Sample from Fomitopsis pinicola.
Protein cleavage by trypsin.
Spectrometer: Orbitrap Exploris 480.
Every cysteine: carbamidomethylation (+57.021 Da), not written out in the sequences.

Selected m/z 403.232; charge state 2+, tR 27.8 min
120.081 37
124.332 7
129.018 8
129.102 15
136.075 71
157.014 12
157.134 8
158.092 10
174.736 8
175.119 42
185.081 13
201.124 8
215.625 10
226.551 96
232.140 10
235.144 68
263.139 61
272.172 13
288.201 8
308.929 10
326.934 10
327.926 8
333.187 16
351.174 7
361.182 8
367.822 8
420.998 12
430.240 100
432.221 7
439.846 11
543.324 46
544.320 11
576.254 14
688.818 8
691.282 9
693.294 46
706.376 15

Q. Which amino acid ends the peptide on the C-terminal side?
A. Arginine (R).

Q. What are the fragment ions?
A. 430.240 [y_4]; 136.075 [immonium Y]; 235.144 [a_2]; 263.139 [b_2]; 543.324 [y_5]; 175.119 [y_1]; 333.187 [y_3]; 215.625 [y_4++]; 158.092 [y_1-NH3]; 232.140 [y_2]

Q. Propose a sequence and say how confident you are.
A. VYIPTGR 99%

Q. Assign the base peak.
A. Identity of m/z 430.240: y_4 - the last 4 residues (PTGR), charge 1+.

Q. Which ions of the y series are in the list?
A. y1, y2, y3, y4 and y5.